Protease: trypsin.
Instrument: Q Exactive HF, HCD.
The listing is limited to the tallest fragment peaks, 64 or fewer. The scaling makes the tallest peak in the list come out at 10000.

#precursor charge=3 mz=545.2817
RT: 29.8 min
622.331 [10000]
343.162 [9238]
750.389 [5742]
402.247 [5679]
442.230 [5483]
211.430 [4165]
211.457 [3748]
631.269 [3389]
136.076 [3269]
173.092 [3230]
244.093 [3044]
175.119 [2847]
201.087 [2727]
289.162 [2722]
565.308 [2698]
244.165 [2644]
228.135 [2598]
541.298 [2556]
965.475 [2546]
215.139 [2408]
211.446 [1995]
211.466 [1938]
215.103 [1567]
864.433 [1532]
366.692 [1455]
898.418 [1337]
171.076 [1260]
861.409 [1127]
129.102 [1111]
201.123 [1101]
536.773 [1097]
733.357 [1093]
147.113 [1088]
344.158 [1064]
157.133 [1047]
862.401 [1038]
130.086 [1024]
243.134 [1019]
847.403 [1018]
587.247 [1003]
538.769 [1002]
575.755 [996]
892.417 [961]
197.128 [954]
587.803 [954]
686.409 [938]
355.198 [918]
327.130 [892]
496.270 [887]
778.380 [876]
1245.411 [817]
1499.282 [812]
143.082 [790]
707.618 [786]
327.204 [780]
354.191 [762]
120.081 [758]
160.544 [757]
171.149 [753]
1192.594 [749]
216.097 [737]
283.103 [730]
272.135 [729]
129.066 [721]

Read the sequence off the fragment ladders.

The neutral mass calculated from the precursor m/z 545.2817 and charge 3+ is 1632.823 Da.

y series, read from the C-terminus, beginning at water plus a proton (19.018):
y1 175.119: +156.101 = R
y2 289.162: +114.043 = N
y3 402.247: +113.085 = L/I
y4 565.308: +163.061 = Y
y5 622.331: +57.023 = G
y6 750.389: +128.058 = Q
y7 864.433: +114.044 = N
y8 965.475: +101.042 = T
Subtract the last y ion from the whole peptide (MH+): 668.36 = a gap, not read here

b ladder from the N-terminus, baseline proton = 1.007:
b2 215.103: +214.096 = possibly D + V (order not shown)
b3 343.162: +128.059 = Q
b4 442.230: +99.068 = V
b5 541.298: +99.068 = V

b 541.298 plus y 965.475 differs from the neutral mass plus two protons by 128.06 = Q

These singly charged ions give only part of the sequence: [214.096]QVVQTNQGYLNR. Mass does not tell L from I, so L stands for either.

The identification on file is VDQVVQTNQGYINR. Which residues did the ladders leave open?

VD weighs 214.095, for the gap of 214.096.
The peptide's calculated mass is 1632.822 Da.

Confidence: 99%
Assigned peaks: 175.119 = y1, 289.162 = y2, 402.247 = y3, 565.308 = y4, 622.331 = y5, 750.389 = y6, 864.433 = y7, 965.475 = y8, 215.103 = b2, 343.162 = b3, 442.230 = b4, 541.298 = b5, 272.135 = y2-NH3, 733.357 = y6-NH3, 847.403 = y7-NH3, 587.803 = y10-H2O²⁺, 216.097 = int TN, 228.135 = int QV, 244.093 = int DQ, 327.204 = int QVV, 344.158 = int QTN, 136.076 = immonium Y